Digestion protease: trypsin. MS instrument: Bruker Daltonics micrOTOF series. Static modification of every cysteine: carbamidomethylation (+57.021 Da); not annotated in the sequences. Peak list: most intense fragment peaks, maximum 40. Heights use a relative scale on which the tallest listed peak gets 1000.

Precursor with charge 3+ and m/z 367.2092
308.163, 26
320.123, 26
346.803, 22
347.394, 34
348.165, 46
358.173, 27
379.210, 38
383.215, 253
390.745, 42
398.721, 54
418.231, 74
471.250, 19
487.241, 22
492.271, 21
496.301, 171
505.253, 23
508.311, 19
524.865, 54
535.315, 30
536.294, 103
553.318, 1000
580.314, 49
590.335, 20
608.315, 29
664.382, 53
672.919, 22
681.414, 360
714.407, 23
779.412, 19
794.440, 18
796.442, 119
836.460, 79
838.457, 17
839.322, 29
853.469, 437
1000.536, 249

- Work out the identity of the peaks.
  383.215 y3, 496.301 y4, 553.318 y5, 681.414 y6, 796.442 y7, 398.721 y7++, 853.469 y8, 1000.536 y9, 536.294 y5-NH3, 664.382 y6-NH3, 779.412 y7-NH3, 418.231 y8-H2O++, 320.123 internal-FGD, 358.173 internal-GDKG, 379.210 internal-GIHA

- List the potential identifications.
  VFGDKGIHAR - 99%

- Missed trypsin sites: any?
  The sequence shows 1: after K5.

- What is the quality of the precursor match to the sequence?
  With a calculated m/z of 367.2051, the error comes to +11.2 ppm.

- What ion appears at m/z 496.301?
  m/z 496.301 corresponds to y4, i.e. the last 4 residues (IHAR), charge 1+.